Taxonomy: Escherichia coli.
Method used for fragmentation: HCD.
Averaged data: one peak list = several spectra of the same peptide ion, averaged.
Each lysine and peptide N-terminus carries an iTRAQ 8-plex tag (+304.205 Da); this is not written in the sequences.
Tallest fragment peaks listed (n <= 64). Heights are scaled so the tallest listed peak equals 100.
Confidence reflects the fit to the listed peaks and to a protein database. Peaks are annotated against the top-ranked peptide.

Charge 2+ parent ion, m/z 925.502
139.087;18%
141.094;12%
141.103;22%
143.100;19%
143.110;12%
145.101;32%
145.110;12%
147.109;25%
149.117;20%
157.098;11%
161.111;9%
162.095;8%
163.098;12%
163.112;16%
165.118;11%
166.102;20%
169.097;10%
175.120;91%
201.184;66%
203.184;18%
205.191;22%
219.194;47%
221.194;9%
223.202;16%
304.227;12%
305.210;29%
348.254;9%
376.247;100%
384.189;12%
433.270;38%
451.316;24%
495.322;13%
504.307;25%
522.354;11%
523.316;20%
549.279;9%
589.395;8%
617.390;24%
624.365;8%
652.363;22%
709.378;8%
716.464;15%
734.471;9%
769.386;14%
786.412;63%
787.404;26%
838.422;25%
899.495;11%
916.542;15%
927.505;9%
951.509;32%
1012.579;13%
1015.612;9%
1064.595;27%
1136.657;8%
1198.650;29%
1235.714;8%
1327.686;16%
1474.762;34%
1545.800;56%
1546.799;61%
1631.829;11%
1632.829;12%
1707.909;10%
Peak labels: 175.120: y1 | 786.412: y7 | 899.495: y8 | 1012.579: y9 | 1198.650: y11 | 1327.686: y12 | 1474.762: y13 | 376.247: b1 | 523.316: b2 | 652.363: b3 | 709.378: b4 | 838.422: b5 | 951.509: b6 | 1064.595: b7 | 769.386: y7-NH3 | 348.254: a1 | 495.322: a2 | 624.365: a3 | 384.189: int. PASQ | 305.210: cleaved tag | 787.404: y7 isotope
Proposed sequence: AFEGELIPASQIDR
ID confidence: secure, 99%
Formula: C75[13C]7H132N21[15N]O26
Calculated mass: 1848.9888 Da
From protein: Large ribosomal subunit protein uL10 (rplJ, P0A7J3)
Residues: 112-125